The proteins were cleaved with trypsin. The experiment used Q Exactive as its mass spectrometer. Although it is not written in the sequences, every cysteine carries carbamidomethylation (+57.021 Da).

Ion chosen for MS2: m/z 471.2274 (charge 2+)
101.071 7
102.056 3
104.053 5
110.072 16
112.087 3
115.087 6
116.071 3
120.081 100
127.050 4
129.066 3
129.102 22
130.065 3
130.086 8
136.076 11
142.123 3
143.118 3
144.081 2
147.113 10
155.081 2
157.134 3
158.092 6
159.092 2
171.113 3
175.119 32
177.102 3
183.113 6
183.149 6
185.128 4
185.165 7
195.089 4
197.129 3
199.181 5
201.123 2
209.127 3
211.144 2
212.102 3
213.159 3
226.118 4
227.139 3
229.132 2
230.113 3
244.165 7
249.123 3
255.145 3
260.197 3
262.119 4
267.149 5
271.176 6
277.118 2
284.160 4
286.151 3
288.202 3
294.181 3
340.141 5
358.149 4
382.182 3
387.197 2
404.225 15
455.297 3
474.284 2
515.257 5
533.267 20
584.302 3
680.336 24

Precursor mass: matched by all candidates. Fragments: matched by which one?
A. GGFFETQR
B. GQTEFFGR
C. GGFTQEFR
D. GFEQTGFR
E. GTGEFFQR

A

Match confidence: secure
Identified fragments: 101.071 is immonium Q, 102.056 is immonium E, 112.087 is immonium R-NH3, 120.081 is immonium F, 158.092 is y1-NH3, 175.119 is y1, 212.102 is TQ-H2O internal, 230.113 is TQ internal, 249.123 is FE-CO internal, 262.119 is b3, 277.118 is FE internal, 286.151 is y2-NH3, 387.197 is y3-NH3, 404.225 is y3, 515.257 is y4-H2O, 533.267 is y4, 680.336 is y5